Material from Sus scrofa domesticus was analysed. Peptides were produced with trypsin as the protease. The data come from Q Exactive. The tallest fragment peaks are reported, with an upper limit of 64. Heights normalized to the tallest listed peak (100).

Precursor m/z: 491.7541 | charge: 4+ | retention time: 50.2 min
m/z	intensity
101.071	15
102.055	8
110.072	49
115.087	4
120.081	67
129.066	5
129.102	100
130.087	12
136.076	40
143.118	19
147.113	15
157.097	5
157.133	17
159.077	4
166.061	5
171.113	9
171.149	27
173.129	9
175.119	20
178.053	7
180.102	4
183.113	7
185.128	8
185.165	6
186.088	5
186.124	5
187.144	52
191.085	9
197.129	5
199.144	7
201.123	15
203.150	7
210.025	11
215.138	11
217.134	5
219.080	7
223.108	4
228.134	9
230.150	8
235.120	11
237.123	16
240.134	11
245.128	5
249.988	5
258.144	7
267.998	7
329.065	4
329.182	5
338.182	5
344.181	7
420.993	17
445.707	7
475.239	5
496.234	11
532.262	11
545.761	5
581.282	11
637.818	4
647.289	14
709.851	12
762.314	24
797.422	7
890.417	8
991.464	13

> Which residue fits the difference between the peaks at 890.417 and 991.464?
The peaks are 101.047 apart, matching threonine (T) with residue mass 101.048.

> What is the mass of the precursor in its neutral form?
It comes to 1962.987 Da, via (m/z − 1.00728) × 4.

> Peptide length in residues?
Length: 18 residues.

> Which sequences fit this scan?
* TLM(ox)ALGSLAVTKN(deam)DGHYR | near certain, 99%

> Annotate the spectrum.
110.07	Imm-H
136.08	Imm-Y
175.12	y1+
187.14	a2+
197.13	b2-H2O+
215.14	b2+
240.13	internal-LGS-H2O
258.14	internal-LGS
329.18	internal-ALGS
338.18	y2+
445.71	y7++
475.24	y3+
496.23	y8++
532.26	y4+
545.76	y9++
581.28	y10++
637.82	y11++
647.29	y5+
709.85	y13++
762.31	y6+
890.42	y7+
991.46	y8+

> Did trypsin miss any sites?
The number of missed sites is 1: after K12.

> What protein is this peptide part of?
Transgelin (TAGLN, A0A8D0K2G7), residues 167 to 184 (other genes whose proteins hold it: 3).

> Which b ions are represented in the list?
b2.